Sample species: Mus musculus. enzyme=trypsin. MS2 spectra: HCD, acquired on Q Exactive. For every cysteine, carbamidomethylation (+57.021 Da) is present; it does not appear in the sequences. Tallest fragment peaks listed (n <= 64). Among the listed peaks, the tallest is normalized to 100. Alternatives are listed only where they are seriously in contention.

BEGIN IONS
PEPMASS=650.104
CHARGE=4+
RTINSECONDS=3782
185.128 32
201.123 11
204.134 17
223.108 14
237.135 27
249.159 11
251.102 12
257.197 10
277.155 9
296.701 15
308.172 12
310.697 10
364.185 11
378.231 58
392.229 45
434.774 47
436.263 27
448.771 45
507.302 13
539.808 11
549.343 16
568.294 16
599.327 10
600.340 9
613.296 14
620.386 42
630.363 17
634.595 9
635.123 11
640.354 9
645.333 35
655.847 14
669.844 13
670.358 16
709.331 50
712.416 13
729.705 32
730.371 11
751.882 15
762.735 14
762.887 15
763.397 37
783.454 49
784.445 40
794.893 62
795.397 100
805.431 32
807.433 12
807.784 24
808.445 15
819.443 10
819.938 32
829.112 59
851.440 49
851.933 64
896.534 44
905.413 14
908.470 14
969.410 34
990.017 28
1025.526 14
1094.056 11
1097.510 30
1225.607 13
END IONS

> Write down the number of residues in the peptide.
22 residues.

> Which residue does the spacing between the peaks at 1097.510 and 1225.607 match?
The gap comes to 128.097. The residue that fits is lysine (K), residue mass 128.095.

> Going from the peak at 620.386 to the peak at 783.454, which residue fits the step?
A residue mass of 163.063, that of tyrosine (Y), matches the observed gap of 163.068.

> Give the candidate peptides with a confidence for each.
LAKVHAYIISYLKKEMPNM[Oxidation]FGK
ID confidence: 98%

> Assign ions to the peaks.
204.13 y(2)+, 709.33 y(6)+, 969.41 y(8)+, 1097.51 y(9)+, 1225.61 y(10)+, 669.84 y(11)++, 794.89 y(13)++, 851.44 y(14)++, 185.13 b(2)+, 549.34 b(5)+, 620.39 b(6)+, 310.70 b(6)++, 783.45 b(7)+, 392.23 b(7)++, 896.53 b(8)+, 448.77 b(8)++, 630.36 b(11)++, 645.33 y(6)-CH4SO+, 905.41 y(8)-CH4SO+, 819.44 y(14)-CH4SO++, 308.17 int. VHA, 364.19 int. ISY, 436.26 int. AKVH, 795.40 y(13)++ isotope

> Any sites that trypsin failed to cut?
3 found, after K3, K13 and K14.

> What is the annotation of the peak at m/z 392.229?
m/z 392.229 is b(7)++: the first 7 residues (LAKVHAY), charge 2+.

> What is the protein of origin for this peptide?
EH domain-containing protein 4 (Ehd4, Q9EQP2), residues 306 to 327.

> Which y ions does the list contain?
y2, y6, y8, y9, y10, y11, y13 and y14.